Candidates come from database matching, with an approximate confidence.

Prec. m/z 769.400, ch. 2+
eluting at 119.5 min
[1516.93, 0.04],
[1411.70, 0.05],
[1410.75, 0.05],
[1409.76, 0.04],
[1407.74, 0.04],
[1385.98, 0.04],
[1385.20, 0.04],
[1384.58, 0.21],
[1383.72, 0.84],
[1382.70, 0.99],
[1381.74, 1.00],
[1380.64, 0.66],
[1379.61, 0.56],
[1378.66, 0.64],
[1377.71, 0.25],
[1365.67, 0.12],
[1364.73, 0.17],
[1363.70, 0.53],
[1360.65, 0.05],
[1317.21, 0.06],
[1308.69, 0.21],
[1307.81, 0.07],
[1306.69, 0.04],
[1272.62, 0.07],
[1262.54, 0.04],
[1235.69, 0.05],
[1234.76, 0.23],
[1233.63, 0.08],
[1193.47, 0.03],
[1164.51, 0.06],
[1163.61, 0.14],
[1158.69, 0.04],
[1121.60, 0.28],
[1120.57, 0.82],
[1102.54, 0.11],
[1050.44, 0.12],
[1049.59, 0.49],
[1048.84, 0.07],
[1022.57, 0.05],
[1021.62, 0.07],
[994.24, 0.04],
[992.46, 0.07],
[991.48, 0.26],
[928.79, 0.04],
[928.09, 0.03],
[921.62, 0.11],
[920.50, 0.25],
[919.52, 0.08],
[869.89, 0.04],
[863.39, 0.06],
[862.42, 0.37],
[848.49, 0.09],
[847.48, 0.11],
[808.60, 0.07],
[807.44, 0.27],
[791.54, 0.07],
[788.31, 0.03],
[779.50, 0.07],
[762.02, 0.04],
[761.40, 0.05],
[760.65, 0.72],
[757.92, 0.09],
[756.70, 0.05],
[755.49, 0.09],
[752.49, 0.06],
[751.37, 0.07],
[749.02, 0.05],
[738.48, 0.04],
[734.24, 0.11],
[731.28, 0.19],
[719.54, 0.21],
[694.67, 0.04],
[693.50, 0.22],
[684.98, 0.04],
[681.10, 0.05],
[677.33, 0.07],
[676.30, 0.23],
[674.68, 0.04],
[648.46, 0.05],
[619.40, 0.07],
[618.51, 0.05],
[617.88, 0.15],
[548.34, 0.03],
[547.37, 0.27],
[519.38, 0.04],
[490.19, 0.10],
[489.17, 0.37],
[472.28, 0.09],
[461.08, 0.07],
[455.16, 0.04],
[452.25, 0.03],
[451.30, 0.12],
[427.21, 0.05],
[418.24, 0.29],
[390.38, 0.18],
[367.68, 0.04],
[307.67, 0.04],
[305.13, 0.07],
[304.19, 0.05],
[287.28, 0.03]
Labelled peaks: 1120.57 (y9); 760.65 (precursor-H2O++); 1363.70 (b9); 1049.59 (b6); 489.17 (y4); 862.42 (y7); 418.24 (b1); 1121.60 (y9 isotope); 807.44 (b4); 547.37 (b2); 991.48 (y8); 920.50 (b5); 1234.76 (b8); 676.30 (b3); 731.28 (y6); 390.38 (a1); 1364.73 (b9 isotope); 1163.61 (b7); 1050.44 (b6 isotope); 1102.54 (y9-H2O); 921.62 (b5 isotope); 490.19 (y4 isotope); 472.28 (y4-NH3); 677.33 (b3 isotope); 1021.62 (a6); 779.50 (a4); 808.60 (b4 isotope); 992.46 (y8 isotope); 863.39 (y7 isotope); 1164.51 (b7 isotope); 1235.69 (b8 isotope); 304.19 (y2); 648.46 (a3); 519.38 (a2); 548.34 (b2 isotope)
Best hit: [TMTpro]-IEEMLENAER (99%)
Monoisotopic mass: 1536.7778 Da | Intensity explained: 45% | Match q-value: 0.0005 | Order taken from the database: none

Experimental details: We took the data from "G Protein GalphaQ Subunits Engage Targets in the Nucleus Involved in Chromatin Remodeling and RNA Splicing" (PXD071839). The specimen is from Homo sapiens. Experimental condition: strain: HEK293A; material: cells; extract: streptavidin pulldown of biotinylated proteins; multiplexed conditions: Galphaq(Q209L)-TurboID, Galphaq(wild type)-TurboID, TurboID-CaaX control. Proteolysis was carried out with trypsin. MS instrument: Orbitrap Fusion | fragmentation: CID. Low-resolution MS/MS; allow 0.5 m/z on fragment masses.